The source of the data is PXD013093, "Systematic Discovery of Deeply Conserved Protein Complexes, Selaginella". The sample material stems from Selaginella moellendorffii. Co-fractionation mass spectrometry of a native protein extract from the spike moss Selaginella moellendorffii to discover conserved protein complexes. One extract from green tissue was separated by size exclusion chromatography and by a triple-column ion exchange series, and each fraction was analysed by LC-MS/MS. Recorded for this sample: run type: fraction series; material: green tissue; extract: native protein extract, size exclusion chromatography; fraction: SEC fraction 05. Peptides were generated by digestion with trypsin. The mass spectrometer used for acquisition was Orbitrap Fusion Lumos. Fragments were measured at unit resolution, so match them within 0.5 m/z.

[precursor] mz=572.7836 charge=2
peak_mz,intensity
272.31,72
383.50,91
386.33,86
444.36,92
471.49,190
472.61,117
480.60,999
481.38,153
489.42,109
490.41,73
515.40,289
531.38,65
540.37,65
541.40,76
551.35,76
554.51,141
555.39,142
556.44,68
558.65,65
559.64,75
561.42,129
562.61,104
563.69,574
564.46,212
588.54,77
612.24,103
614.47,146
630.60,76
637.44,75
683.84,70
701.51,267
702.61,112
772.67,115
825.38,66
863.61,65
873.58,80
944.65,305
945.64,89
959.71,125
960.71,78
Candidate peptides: {"SLGDASVENPR": "99%"}
Mods: none; Share of listed intensity explained: 40%; Backbone bonds with an ion: 7 of 10; Stretches of unproven order: S1-L2, G3-D4, P10-R11
Fragment annotation: 563.69 = parent-H2O 2+, 944.65 = y9, 515.40 = y4, 701.51 = y6, 614.47 = y5, 772.67 = y7, 702.61 = y6 iso1, 444.36 = b5, 945.64 = y9 iso1, 386.33 = y3, 873.58 = b9, 630.60 = b7, 272.31 = y2, 531.38 = b6